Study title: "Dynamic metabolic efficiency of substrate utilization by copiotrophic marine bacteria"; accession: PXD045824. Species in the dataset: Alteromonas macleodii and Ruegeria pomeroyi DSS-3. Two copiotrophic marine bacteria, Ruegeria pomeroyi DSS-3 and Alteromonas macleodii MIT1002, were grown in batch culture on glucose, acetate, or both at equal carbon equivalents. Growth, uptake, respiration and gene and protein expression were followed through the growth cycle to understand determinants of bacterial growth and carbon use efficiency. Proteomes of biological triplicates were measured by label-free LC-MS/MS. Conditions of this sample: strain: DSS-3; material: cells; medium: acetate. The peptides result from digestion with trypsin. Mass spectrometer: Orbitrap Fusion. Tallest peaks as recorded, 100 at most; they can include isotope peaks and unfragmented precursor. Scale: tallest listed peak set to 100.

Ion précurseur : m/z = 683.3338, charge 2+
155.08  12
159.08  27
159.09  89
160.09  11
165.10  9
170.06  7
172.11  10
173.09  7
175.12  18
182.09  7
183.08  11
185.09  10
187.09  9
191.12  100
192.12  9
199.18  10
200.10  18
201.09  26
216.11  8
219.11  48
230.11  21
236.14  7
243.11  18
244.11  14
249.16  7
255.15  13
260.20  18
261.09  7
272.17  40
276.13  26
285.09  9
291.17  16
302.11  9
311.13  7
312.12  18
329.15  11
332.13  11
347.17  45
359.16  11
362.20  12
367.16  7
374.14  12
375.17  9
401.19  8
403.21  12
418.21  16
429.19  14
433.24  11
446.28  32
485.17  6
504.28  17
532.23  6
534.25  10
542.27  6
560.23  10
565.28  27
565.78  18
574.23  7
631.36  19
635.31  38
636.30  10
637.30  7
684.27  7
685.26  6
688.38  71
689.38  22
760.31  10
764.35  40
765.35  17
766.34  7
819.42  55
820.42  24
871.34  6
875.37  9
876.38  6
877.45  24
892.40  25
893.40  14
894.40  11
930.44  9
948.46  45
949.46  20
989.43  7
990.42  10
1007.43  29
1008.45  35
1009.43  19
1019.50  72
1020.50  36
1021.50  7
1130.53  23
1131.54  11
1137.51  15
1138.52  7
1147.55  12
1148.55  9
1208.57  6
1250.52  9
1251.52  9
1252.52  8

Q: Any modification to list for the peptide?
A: Nope.

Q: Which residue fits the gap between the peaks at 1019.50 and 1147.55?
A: A residue mass of 128.06, that of glutamine (Q), matches the observed gap of 128.05.

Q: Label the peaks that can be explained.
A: y2 260.20, y3 446.28, y5 631.36, y6 688.38, y7 819.42, y8 948.46, y9 1019.50, y10 1147.55, b2 219.11, b3 347.17, b4 418.21, y8-H2O 930.44, y10-NH3 1130.53, y10-H2O 2+ 565.28, a2 191.12, internal QA-CO 172.11, internal AE-CO 173.09, internal AE-H2O 183.08, internal QA 200.10, internal AE 201.09, internal GGQ 243.11, internal EM 261.09, internal FQ 276.13, internal QAE-H2O 311.13, internal QAE 329.15, internal AEM 332.13, internal GGQW 429.19, immonium W 159.09, immonium W isotope 160.09, a2 isotope 192.12, y10-H2O 2+ isotope 565.78, y6 isotope 689.38, y7 isotope 820.42, y8 isotope 949.46, y9 isotope 1020.50, y9 2nd isotope 1021.50, y10-NH3 isotope 1131.54

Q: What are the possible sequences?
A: AFQAEMGGQWIK (confidence 0.99)
Further peaks fit a co-eluting peptide: LGWDQETMMPR, 2+, precursor 682.31. Ions: y1 175.12, y2 272.17, y3 403.21, y4 534.25, y7 892.40, y8 1007.43, y10 1250.52